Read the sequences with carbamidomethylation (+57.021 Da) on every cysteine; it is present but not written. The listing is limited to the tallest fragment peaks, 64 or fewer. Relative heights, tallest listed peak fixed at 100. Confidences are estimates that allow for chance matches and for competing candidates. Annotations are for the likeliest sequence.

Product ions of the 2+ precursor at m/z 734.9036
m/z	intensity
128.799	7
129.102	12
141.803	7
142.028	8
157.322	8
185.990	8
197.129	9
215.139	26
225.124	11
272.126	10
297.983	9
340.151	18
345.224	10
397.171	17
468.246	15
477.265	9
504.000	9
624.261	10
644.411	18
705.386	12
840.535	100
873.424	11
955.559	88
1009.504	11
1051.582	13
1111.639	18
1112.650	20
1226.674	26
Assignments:
- 197.129: internal PV
- 215.139: a2
- 225.124: b2-H2O
- 272.126: internal DGV
- 340.151: b3-H2O
- 345.224: y3
- 397.171: b4-H2O
- 644.411: y6
- 840.535: y8
- 955.559: y9
- 1111.639: y11
- 1112.650: y11 M+1
- 1226.674: y12
Best hit: ELDGVDPVSLVLGR
Assignment confidence: probable
Mods: none; Chemical formula: C64H109N17O22; Calculated monoisotopic mass: 1467.7933 Da; Precursor error: -0.4 ppm; Bonds covered: 6 of 13; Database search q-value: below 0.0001; From protein: Histidinol dehydrogenase (hisD, A0A0D8FRQ7); Measured neutral mass: 1467.793 Da; Residues the ladder does not order: E1-L2, G4-V5, P7-V8, S9-V11, L12-R14

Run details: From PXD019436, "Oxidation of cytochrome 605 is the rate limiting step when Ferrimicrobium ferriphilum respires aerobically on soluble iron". Organism: Ferrimicrobium acidiphilum DSM 19497. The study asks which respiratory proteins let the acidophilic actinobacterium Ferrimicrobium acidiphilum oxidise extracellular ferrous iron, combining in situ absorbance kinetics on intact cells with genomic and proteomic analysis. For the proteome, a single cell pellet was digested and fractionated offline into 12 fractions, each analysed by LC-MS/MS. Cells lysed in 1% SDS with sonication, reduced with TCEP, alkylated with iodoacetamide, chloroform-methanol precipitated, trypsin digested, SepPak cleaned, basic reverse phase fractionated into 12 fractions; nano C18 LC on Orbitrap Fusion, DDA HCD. Sample conditions: strain: DSM 19497; material: cells. Proteolysis: trypsin. Run on Orbitrap Fusion, fragmented with HCD.